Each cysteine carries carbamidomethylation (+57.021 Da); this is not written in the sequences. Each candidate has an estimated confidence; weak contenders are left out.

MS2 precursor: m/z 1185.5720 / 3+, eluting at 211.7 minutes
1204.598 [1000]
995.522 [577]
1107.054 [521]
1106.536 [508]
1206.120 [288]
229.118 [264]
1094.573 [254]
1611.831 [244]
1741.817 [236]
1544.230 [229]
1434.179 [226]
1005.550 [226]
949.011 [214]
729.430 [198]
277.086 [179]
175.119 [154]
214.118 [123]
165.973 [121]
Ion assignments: y1+ at 175.119, y6+ at 729.430, y8+ at 995.522, y9+ at 1094.573, y14+ at 1611.831, y17++ at 949.011, y20++ at 1106.536, y22++ at 1204.598, y26++ at 1434.179, b2+ at 229.118, AAA internal at 214.118, M[Oxidation]E internal at 277.086
Top candidate: EVVAAAM[Oxidation]ESNEPVGEEGVEGAFELVHEIAEQIR [90%]
Modifications: oxidation on M7
Calculated monoisotopic mass: 3553.6883 Da
Precursor mass error: +1.7 ppm
Cleavages seen: 10 of 32
Neutral mass: 3553.694 Da
Residues the ladder does not order: E1-V2, V3-M7, E8-E11, P12-V13, G14-E16, G17-E19, G20-L24, H26-E27, I28-I32

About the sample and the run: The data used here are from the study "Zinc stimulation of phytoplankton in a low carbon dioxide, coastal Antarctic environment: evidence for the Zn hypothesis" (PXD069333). Digestion: trypsin. Run on Orbitrap Fusion.